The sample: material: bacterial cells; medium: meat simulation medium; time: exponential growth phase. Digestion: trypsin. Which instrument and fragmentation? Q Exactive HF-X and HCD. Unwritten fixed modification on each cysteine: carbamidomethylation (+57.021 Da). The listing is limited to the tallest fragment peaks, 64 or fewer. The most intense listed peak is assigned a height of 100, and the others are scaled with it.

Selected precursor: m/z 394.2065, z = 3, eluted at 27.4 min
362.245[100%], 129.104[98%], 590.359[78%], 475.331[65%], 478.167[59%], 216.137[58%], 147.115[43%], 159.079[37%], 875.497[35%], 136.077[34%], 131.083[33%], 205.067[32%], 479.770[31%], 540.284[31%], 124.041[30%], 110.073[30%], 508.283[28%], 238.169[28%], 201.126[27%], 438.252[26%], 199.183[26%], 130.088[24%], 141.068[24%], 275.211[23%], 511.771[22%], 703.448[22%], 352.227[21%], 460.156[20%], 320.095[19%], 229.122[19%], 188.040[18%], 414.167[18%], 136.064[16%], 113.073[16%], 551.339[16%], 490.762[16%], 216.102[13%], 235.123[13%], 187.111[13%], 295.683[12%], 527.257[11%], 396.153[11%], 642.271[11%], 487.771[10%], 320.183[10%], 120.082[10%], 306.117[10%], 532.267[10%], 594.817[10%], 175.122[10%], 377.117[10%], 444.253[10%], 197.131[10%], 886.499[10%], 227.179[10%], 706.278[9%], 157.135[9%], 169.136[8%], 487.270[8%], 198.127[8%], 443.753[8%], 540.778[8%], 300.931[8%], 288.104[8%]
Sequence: TGM[Oxidation]GDIDISKK
Confidence: high
Molecular formula: C48H85N13O19S
Calculated monoisotopic mass: 1179.5805 Da
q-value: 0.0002
Order not fixed by the main ion series: G4-D5
Ion assignments:
mz,ion
129.104,y1-H2O
130.088,y1-NH3
131.083,a2
141.068,b2-H2O
147.115,y1
159.079,b2
198.127,SK-H2O internal
201.126,IS internal
205.067,GM[Oxidation] internal
216.137,SK internal
229.122,DI internal
238.169,y4++
275.211,y2
288.104,b3-H2O
295.683,y5++
306.117,b3
320.095,M[Oxidation]GD internal
352.227,y6++
362.245,y3
377.117,GM[Oxidation]GD internal
414.167,b5-CH4SO
438.252,y8++
444.253,DISK internal
460.156,b5-H2O
475.331,y4
478.167,b5
479.770,y9-CH4SO++
508.283,y10-CH4SO++
511.771,y9++
527.257,b6-CH4SO
540.284,y10++
590.359,y5
703.448,y6
706.278,b7
875.497,y8